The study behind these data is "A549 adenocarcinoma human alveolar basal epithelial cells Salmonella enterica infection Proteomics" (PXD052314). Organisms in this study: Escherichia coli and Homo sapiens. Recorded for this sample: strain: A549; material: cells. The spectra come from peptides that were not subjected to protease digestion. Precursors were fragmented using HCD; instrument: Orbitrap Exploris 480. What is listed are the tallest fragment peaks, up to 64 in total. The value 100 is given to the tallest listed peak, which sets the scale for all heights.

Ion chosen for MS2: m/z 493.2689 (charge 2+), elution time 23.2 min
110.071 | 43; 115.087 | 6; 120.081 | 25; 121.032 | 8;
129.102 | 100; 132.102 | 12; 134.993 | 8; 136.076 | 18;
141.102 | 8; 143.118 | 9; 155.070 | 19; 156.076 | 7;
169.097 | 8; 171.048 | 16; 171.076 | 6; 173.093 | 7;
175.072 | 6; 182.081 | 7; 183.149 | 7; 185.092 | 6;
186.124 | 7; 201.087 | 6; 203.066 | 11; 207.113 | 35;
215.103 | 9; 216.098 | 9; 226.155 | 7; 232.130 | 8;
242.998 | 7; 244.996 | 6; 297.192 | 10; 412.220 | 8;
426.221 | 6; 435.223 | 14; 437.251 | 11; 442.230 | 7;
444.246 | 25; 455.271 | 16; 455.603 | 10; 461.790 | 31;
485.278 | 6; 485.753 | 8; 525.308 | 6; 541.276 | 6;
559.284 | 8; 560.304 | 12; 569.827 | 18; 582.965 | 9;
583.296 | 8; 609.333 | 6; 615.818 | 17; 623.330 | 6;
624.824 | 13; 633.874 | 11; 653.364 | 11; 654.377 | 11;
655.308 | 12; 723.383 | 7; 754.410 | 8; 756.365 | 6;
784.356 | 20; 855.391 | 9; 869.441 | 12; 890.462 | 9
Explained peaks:
141.102 a2
169.097 b2
215.103 y2-NH3
232.130 y2
297.192 b3
412.220 b4
426.221 b8-NH3^2
525.308 b5
653.364 b6
754.410 b7
Possible identities:
  PAKDIQTNV - 90%
Calculated mass: 984.5240 Da
Matched intensity: 10%
Cleavages seen: 6 of 8